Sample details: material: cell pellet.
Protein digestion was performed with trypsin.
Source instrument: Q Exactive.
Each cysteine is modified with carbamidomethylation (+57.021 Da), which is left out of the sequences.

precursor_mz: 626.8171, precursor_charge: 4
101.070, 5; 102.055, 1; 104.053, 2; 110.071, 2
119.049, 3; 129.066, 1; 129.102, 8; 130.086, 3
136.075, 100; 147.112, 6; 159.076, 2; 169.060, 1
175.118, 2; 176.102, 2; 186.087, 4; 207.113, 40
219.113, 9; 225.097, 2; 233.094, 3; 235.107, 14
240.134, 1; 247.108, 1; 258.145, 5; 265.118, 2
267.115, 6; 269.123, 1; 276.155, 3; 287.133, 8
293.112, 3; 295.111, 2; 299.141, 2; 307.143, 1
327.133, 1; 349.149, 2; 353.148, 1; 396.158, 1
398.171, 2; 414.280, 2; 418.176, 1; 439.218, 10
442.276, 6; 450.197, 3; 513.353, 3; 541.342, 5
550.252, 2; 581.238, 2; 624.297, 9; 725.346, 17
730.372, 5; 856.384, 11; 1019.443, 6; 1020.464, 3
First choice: RLTAVQAGSDEYISHYVHSDKK
Confidence: 60%
Neutral mass: 2503.239 Da
Peak labels: 101.07 = Q immonium, 102.06 = E immonium, 110.07 = H immonium, 129.10 = y1-H2O, 130.09 = y1-NH3, 136.08 = Y immonium, 147.11 = y1, 414.28 = a4, 442.28 = b4, 513.35 = a5, 541.34 = b5
Another precursor seems to contribute: AYYMTGQYEK [z=2] - 235.11 = b2, 276.16 = y2, 398.17 = b3, 439.22 = y3, 624.30 = y5, 725.35 = y6, 856.38 = y7, 1019.44 = y8